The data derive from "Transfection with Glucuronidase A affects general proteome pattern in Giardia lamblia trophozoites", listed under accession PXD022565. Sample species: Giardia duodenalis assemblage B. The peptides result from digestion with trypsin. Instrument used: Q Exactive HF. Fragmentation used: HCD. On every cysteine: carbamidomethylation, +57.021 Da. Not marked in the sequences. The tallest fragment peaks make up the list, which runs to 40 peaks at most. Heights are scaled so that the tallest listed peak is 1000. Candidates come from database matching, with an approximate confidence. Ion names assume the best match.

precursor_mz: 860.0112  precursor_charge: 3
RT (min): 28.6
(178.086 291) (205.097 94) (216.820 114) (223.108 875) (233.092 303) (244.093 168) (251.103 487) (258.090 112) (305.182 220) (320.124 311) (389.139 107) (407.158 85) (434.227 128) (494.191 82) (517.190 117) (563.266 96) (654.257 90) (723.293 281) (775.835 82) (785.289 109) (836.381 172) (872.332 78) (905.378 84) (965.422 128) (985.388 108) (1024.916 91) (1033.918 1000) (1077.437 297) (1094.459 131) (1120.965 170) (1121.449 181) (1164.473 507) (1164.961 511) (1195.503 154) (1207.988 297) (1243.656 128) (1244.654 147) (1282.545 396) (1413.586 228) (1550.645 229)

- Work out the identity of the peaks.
  223.108 a2+, 233.092 b2-H2O+, 251.103 b2+, 258.090 internal PC, 305.182 y3+, 320.124 b3-H2O+, 407.158 b4-H2O+, 434.227 y4+, 494.191 b5-H2O+, 517.190 internal PCMQ, 563.266 y5+, 723.293 y6+, 775.835 y13++, 785.289 internal PCMQHM, 836.381 y7+, 905.378 y15++, 965.422 y8+, 985.388 y16++, 1024.916 y17-H2O++, 1033.918 y17++, 1077.437 y18++, 1094.459 y9+, 1120.965 y19++, 1164.473 y20++, 1195.503 y10+, 1207.988 y21++, 1282.545 y11+, 1413.586 y12+, 1550.645 y13+

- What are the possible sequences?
  - YSSSSPCMQHMSTEELCEESAK (confidence 99%)

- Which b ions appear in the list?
  b2.

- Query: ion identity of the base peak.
  m/z 1033.918 corresponds to y17++, i.e. the last 17 residues (PCMQHMSTEELCEESAK), charge 2+.